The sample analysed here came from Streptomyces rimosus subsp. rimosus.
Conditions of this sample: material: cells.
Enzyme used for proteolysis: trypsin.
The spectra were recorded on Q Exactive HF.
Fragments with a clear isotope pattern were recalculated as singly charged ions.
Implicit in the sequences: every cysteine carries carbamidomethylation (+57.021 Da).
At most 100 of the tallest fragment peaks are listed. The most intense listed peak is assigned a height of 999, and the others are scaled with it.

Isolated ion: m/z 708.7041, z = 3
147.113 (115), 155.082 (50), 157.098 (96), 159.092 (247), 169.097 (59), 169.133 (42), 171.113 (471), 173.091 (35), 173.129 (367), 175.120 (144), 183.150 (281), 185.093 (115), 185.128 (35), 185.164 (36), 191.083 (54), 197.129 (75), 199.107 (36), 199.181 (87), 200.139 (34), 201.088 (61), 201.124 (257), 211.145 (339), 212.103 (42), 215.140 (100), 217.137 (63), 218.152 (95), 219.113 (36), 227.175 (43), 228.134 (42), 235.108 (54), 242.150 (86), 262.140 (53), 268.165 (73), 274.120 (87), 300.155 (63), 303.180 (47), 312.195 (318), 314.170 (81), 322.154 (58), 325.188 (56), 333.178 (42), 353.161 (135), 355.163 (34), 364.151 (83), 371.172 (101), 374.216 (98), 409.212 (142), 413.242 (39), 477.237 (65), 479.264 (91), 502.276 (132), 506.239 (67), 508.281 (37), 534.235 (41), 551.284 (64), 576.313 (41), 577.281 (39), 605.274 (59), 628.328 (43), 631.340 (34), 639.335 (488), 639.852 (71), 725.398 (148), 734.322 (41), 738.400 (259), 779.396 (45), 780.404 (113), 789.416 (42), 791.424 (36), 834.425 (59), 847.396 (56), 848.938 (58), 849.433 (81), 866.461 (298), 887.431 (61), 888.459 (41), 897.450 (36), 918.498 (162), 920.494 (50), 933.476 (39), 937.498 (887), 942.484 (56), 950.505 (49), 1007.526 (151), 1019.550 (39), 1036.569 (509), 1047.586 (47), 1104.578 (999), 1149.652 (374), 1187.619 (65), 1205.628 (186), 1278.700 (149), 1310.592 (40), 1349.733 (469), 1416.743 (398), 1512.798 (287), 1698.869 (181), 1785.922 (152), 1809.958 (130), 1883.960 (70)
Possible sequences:
1. GLAPSWYAELVAQVHQAGAR, near certain, 99%
Theoretical neutral mass: 2123.0912 Da
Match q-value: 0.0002
Protein: Tagatose-6-phosphate kinase (lacC2, A0ABY3Z515)
Location: 141-160
Measured neutral mass: 2123.090 Da
Fragment ions: y1 at 175.12 | y3 at 303.18 | y4 at 374.22 | y5 at 502.28 | y6 at 639.34 | y7 at 738.40 | y8 at 866.46 | y9 at 937.50 | y10 at 1036.57 | y11 at 1149.65 | y12 at 1278.70 | y12^2+ at 639.85 | y13 at 1349.73 | y14 at 1512.80 | y15 at 1698.87 | y16 at 1785.92 | y17^3+ at 628.33 | b2 at 171.11 | b3 at 242.15 | b11 at 1187.62 | y8-NH3 at 849.43 | y10-NH3 at 1019.55 | y12-NH3^2+ at 631.34 | y17-NH3^2+ at 933.48 | PS-CO internal at 157.10 | AP internal at 169.10 | AE-CO internal at 173.09 | PS internal at 185.09 | LA internal at 185.13 | QV-CO internal at 200.14 | AE internal at 201.09 | QV internal at 228.13 | YA internal at 235.11 | SW internal at 274.12 | AEL internal at 314.17 | PSW-H2O internal at 353.16 | YAE internal at 364.15 | PSW internal at 371.17 | AELV internal at 413.24 | YAEL internal at 477.24 | PSWY internal at 534.24 | PSWYA internal at 605.27 | PSWYAE internal at 734.32 | imm. W at 159.09